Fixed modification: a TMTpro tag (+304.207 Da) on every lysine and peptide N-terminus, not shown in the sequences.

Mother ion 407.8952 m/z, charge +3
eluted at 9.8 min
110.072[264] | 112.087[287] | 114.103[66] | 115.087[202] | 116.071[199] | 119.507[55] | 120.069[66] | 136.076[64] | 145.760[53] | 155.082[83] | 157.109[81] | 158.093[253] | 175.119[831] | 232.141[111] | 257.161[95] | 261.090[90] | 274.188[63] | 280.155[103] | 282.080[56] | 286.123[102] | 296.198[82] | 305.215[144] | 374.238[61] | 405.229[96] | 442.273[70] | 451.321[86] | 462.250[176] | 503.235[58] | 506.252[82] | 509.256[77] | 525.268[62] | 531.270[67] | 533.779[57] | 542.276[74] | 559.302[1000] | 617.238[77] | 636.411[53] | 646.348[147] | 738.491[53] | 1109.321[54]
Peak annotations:
y1 175.119
y2 274.188
y3 405.229
y4 462.250
y5 559.302
y5²⁺ 280.155
y1-H2O 157.109
y1-NH3 158.093
y2-NH3 257.161
y5-NH3 542.276
b3-NH3 646.348
internal PG 155.082
internal PGM 286.123
Imm-R-NH3 112.087
cleaved tag 305.215
Call: SRDPGMVR
Confidence in the match: 0.99
Could also be: n/a
Matched intensity: 62%; Cleavages seen: 5 of 7; From protein: DNA replication licensing factor MCM7 (MCM7, P33993); Taxon: Homo sapiens; Precursor neutral mass: 1220.664 Da

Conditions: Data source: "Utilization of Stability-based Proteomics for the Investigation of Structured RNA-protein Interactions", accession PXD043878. This sample is of Homo sapiens origin. Recorded for this sample: strain: LNCaP; material: nuclear lysate. Proteins were proteolysed with trypsin. The instrument in this experiment was Orbitrap Exploris 480; ions were fragmented by HCD.